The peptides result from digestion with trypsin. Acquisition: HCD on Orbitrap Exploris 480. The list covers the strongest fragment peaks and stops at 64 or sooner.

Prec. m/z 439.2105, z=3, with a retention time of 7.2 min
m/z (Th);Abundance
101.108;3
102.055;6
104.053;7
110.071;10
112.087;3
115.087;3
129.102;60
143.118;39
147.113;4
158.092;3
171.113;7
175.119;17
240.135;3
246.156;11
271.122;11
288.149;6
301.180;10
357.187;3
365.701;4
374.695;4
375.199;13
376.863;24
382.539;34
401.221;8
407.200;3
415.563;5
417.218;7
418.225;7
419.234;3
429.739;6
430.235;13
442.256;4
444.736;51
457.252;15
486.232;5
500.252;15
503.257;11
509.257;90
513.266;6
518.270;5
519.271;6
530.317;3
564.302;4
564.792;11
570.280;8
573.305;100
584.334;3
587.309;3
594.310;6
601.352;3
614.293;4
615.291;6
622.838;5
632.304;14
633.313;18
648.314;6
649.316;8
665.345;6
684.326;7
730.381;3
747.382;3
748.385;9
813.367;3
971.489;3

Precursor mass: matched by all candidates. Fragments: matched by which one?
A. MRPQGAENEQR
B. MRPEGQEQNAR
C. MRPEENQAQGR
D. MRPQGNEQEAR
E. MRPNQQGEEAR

D, peptide MRPQGNEQEAR. Count the b and y ions that match: 4 for A, 3 for B, 2 for C, 10 for D and 4 for E.

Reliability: very high
Peak labels: y1 = 175.119; y5 = 632.304; y3 = 375.199; y4 = 503.257; b2-NH3 = 271.122; y2 = 246.156; b5 = 570.280; M immonium = 104.053; b6 = 684.326; b2 = 288.149; b4 = 513.266; E immonium = 102.055; y4-NH3 = 486.232; y5-H2O = 614.293; R-NH3 immonium = 112.087; y3-H2O = 357.187; y1-NH3 = 158.092; b7 = 813.367